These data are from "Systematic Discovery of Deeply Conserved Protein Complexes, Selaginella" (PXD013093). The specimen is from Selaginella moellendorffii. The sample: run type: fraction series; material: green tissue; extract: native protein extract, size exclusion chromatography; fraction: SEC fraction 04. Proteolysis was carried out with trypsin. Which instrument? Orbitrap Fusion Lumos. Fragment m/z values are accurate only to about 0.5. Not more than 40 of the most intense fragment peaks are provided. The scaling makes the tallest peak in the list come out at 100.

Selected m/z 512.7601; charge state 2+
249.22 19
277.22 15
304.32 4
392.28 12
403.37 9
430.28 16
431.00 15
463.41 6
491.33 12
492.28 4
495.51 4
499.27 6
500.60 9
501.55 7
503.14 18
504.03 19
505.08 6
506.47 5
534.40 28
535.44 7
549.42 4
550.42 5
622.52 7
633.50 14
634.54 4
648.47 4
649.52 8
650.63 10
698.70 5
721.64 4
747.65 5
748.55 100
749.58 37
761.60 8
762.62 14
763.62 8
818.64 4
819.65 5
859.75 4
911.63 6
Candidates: {"LYDVMVER": "99%"}
Precursor mass error: -0.3 ppm
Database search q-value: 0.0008
Source protein: Uncharacterized protein (SELMODRAFT_439330, D8R3L2)
Neutral mass: 1023.506 Da
Assigned peaks: 304.32 y2, 403.37 y3, 534.40 y4, 633.50 y5, 748.55 y6, 911.63 y7, 277.22 b2, 392.28 b3, 491.33 b4, 622.52 b5, 249.22 a2, 463.41 a4, 504.03 p-H2O^2, 492.28 b4 13C, 535.44 y4 13C, 634.54 y5 13C, 749.58 y6 13C